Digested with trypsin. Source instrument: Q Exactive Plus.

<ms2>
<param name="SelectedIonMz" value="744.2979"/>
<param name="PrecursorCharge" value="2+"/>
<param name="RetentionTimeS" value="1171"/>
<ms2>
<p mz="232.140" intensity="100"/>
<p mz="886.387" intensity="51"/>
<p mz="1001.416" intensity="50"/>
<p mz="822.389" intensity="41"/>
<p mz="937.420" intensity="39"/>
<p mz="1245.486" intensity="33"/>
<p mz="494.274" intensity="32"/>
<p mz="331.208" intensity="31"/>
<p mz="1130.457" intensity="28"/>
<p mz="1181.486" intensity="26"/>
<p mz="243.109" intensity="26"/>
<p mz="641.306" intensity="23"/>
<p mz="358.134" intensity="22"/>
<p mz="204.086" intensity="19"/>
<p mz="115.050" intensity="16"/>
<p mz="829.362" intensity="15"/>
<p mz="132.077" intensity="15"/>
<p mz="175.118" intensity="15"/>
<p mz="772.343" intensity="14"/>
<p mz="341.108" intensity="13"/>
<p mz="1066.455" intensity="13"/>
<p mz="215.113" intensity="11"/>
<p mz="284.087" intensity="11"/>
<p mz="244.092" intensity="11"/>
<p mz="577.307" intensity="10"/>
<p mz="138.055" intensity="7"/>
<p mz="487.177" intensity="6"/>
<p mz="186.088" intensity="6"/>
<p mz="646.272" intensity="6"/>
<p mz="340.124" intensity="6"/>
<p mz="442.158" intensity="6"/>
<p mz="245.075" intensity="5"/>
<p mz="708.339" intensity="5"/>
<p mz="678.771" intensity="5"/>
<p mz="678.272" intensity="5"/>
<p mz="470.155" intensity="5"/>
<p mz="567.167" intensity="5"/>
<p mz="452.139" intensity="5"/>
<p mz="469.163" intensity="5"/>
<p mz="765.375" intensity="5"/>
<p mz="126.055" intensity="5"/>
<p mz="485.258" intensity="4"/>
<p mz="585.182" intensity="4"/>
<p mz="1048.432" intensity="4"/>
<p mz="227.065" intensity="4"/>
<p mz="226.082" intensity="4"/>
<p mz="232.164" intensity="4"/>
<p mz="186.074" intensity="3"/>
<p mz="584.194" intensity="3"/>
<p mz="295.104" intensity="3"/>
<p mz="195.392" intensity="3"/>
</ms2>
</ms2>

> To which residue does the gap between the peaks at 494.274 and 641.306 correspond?
The separation is 147.032, consistent with methionine (M) with oxidation at residue mass 147.035.

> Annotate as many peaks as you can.
| m/z | ion |
|---|---|
| 175.118 | y1 |
| 232.140 | y2 |
| 331.208 | y3 |
| 494.274 | y4 |
| 641.306 | y5 |
| 772.343 | y6 |
| 829.362 | y7 |
| 886.387 | y8 |
| 1001.416 | y9 |
| 1130.457 | y10 |
| 1245.486 | y11 |
| 115.050 | b2 |
| 243.109 | b3 |
| 358.134 | b4 |
| 487.177 | b5 |
| 577.307 | y5-CH4SO |
| 822.389 | y8-CH4SO |
| 937.420 | y9-CH4SO |
| 1066.455 | y10-CH4SO |
| 1181.486 | y11-CH4SO |
| 678.272 | y12-H2O^2+ |
| 226.082 | b3-NH3 |
| 340.124 | b4-H2O |
| 341.108 | b4-NH3 |
| 469.163 | b5-H2O |
| 470.155 | b5-NH3 |
| 584.194 | b6-H2O |
| 585.182 | b6-NH3 |
| 215.113 | a3 |
| 186.088 | internal-GQ |
| 227.065 | internal-DE-H2O |
| 244.092 | internal-QD |
| 245.075 | internal-DE |
| 678.771 | y12-H2O^2+ M+1 |

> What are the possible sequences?
GGQDEDGGMM(+15.99)YVGR - 0.98

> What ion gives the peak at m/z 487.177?
m/z 487.177 represents b5, namely the first 5 residues (GGQDE), charge 1+.

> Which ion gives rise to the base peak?
The signal at m/z 232.140 is annotated y2: the last 2 residues (GR), charge 1+.

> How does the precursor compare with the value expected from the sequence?
Theoretical m/z = 744.2981, thus error = -0.3 ppm.

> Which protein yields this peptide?
Uncharacterized protein (NEZAVI_LOCUS11863, A0A9P0HK59), residues 34 to 47.